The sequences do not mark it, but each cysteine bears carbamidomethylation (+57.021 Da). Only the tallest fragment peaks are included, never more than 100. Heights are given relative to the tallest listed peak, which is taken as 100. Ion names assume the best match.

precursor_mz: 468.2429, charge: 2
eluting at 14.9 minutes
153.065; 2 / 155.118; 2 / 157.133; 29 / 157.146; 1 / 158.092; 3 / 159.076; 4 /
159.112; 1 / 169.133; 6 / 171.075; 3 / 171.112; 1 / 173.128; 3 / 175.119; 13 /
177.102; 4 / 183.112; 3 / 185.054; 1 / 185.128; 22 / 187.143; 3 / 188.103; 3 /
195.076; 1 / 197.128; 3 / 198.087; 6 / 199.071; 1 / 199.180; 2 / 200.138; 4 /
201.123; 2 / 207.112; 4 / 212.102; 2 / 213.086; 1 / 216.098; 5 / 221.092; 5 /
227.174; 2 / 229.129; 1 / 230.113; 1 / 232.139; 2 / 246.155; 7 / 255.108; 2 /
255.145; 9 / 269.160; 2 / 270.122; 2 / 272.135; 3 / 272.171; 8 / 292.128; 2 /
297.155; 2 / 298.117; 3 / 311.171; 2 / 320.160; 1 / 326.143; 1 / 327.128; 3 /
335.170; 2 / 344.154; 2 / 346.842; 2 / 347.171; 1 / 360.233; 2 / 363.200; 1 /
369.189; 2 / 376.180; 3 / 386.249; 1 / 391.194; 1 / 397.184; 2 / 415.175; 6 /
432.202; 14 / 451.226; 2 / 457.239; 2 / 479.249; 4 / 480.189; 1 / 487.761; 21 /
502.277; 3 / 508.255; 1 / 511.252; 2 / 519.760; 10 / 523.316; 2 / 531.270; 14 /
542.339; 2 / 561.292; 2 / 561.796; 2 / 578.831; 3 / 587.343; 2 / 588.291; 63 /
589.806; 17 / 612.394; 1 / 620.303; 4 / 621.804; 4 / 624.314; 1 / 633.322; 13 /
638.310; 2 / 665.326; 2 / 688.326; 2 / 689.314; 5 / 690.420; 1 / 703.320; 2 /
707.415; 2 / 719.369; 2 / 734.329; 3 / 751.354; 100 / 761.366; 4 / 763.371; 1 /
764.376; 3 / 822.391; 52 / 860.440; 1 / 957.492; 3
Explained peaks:
y1 175.119
y2 272.171
y3 432.202
y4 531.270
y5 588.291
y6 751.354
y6++ 376.180
y7 822.391
b2 185.128
b7 761.366
y1-NH3 158.092
y2-NH3 255.145
y3-NH3 415.175
y6-NH3 734.329
a2 157.133
int. YG 221.092
int. AYG 292.128
int. YGV 320.160
int. AYGV 391.194
int. YGVC 480.189
ID: IAYGVCPR [99%]
PTMs: only the fixed ones
Elemental formula: C41H66N12O11S
Bonds covered: 7 of 7
Order not shown by the fragments: none

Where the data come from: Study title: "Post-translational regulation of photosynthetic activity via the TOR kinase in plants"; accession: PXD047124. The sample material stems from Nicotiana benthamiana. Recorded for this sample: material: leaf; treatment: vehicle (DMSO). The protein sample was treated with trypsin for digestion. Instrument = Q Exactive; fragmentation = HCD.